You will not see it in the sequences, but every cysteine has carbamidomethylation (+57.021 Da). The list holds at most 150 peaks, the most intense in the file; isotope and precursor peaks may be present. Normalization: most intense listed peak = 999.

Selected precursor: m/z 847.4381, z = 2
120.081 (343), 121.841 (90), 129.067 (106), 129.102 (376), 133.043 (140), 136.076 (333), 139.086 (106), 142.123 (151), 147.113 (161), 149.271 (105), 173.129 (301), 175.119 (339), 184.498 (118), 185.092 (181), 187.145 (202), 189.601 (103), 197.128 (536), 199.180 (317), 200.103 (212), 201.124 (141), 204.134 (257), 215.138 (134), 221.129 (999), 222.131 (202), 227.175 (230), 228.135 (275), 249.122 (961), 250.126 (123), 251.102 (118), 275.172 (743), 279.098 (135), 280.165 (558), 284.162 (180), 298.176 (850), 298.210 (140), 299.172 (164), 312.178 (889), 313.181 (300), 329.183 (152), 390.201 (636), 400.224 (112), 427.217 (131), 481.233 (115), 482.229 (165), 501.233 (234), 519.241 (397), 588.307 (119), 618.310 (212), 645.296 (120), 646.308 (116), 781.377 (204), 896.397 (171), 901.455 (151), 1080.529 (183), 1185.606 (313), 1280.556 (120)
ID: ITTVQAAIDYVEN[Deamidated]AGK (0.99)
Elemental formula: C74H120N18O27
Monoisotopic mass: 1692.8570 Da
Precursor error: +2.7 ppm
Bonds covered: 10 of 15
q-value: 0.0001
Protein match: Acyl carrier protein (acpP, B4ETD0)
Protein positions: 63-78
Precursor neutral mass: 1692.862 Da
Order not fixed by the main ion series: I1-T2, T3-A6, A7-I8
Fragment assignments: 147.11 y1; 204.13 y2; 275.17 y3; 390.20 y4; 519.24 y5; 618.31 y6; 781.38 y7; 896.40 y8; 1080.53 y10; 215.14 b2; 129.10 y1-H2O; 501.23 y5-H2O; 197.13 b2-H2O; 298.18 b3-H2O; 187.15 a2; 299.17 int. VQA; 329.18 int. TVQ; 136.08 immonium Y

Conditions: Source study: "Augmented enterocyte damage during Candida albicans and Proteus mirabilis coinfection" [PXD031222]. Organisms in this study: Candida albicans and Proteus mirabilis HI4320. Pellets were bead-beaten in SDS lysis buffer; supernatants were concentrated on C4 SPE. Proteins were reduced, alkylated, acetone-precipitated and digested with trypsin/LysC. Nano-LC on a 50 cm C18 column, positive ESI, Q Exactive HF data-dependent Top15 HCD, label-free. Sample conditions: strain: HI4320; medium: KBM cell culture medium; treatment: none (unconditioned medium); time: 5 h. The digesting enzyme was trypsin. Which instrument? Q Exactive HF.